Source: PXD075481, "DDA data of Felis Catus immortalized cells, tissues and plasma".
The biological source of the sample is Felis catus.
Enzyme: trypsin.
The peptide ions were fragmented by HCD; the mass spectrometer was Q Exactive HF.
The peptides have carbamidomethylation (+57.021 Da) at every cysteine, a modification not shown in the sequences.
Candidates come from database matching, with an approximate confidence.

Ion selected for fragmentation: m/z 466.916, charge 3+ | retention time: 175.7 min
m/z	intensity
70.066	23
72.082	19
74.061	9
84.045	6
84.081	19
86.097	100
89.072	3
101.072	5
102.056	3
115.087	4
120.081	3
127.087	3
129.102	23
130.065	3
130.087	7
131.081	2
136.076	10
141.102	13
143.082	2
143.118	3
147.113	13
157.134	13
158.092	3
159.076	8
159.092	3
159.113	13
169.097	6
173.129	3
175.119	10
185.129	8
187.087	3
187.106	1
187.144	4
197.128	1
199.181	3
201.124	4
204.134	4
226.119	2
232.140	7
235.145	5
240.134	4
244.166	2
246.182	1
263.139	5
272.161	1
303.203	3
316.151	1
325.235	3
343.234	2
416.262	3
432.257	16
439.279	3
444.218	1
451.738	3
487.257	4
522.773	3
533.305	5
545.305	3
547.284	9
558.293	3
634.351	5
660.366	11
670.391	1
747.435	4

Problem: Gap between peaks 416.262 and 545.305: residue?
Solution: Between the peaks lies a gap of 129.043, matching glutamate (E), for which the residue mass is 129.043.

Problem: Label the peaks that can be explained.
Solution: {"175.119": "y1", "416.262": "y4", "545.305": "y5", "451.738": "y9 2+", "487.257": "y10 2+", "522.773": "y11 2+", "558.293": "y12 2+", "187.106": "b2", "158.092": "y1-NH3", "169.097": "b2-H2O", "159.113": "a2", "240.134": "internal PAA", "70.066": "immonium P", "72.082": "immonium V", "84.045": "immonium E-H2O", "84.081": "immonium K-NH3", "102.056": "immonium E"}

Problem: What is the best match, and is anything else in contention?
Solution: SVPAAAGGDKEAVAR
Estimated confidence: 99%

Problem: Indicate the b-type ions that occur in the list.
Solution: b2.

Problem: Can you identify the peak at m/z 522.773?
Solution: The signal at m/z 522.773 corresponds to y11 2+, namely the last 11 residues (AAGGDKEAVAR), charge 2+.

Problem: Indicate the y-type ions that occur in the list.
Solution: y1, y4, y5, y9, y10, y11 and y12.